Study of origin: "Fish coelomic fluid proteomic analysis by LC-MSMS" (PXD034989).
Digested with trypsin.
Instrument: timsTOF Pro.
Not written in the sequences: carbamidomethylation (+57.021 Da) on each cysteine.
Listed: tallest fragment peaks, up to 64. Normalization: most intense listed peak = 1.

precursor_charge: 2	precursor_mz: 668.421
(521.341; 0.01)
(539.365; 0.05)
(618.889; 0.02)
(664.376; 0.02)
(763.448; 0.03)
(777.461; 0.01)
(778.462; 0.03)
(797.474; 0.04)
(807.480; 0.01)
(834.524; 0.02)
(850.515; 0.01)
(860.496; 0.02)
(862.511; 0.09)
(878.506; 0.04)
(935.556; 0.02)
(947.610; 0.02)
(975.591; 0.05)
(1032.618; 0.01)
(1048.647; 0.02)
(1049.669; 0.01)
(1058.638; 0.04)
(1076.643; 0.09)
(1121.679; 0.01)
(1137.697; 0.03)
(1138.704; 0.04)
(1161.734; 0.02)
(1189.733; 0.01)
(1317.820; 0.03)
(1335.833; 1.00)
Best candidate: VVALRPPELTIK, confident
Molecular formula: C62H110N16O16
Calculated mass: 1334.8286 Da
Matched intensity: 84%
Residues the ladder does not order: A3-R5, P6-E8
Interpreted peaks:
* 797.474 = y(7)
* 1137.697 = y(10) +ALR
* 618.889 = y(11)++ +V
* 539.365 = b(5)
* 862.511 = b(8) +PPE
* 975.591 = b(9) +L
* 1076.643 = b(10) +T
* 1189.733 = b(11) +I
* 935.556 = y(8)-H2O
* 1048.647 = y(9)-H2O
* 1058.638 = b(10)-H2O
* 1161.734 = a(11)
* 1335.833 = precursor
* 1138.704 = y(10) iso1